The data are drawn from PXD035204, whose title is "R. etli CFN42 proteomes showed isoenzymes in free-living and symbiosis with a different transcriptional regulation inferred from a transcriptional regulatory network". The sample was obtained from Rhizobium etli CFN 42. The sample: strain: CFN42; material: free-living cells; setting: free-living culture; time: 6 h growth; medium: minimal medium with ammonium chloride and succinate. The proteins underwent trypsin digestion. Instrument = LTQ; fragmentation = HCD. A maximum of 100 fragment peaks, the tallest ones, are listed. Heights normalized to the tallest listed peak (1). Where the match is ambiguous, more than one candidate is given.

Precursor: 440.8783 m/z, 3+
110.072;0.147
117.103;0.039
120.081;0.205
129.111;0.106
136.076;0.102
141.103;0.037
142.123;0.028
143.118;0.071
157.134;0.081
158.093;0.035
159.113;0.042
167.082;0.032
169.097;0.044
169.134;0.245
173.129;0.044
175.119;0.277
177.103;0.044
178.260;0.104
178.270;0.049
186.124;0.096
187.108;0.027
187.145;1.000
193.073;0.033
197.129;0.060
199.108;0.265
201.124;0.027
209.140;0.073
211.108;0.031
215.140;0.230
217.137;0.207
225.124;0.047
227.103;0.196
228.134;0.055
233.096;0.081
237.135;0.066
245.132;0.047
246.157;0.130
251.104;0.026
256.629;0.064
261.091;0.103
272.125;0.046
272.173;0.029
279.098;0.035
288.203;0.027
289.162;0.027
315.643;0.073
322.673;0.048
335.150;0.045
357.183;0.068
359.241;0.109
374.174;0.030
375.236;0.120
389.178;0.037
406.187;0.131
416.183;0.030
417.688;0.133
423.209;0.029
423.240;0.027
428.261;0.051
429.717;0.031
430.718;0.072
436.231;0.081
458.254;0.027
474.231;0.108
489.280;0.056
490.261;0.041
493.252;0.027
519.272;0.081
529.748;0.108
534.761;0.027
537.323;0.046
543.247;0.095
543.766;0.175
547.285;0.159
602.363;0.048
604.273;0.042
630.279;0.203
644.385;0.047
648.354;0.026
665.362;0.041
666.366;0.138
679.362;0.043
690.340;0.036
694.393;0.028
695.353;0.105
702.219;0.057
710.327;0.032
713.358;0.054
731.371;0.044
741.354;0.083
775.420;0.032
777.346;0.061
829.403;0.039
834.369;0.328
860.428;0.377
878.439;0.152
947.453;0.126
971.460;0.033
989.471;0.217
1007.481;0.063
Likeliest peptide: IMQ[Deamidated]LGFSHAC[Carbamidomethyl]R (confidence 0.99)
Mods: deamidation on Q3 and carbamidomethylation on C10
Calculated monoisotopic mass: 1319.6115 Da
Matched intensity: 27%
Protein's organism: Rhizobium etli
Order not shown by the fragments: none
Peak identities: 110.07: H immonium | 120.08: F immonium | 158.09: y1-NH3 | 175.12: y1 | 217.14: a2 | 245.13: b2 | 272.13: y4 2+ | 315.64: y5 2+ | 335.15: y2 | 374.17: b3 | 389.18: y6 2+ | 406.19: y3 | 417.69: y7 2+ | 474.23: y8 2+ | 529.75: y9-H2O 2+ | 543.25: y4 | 604.27: y10 2+ | 630.28: y5 | 777.35: y6 | 834.37: y7 | 947.45: y8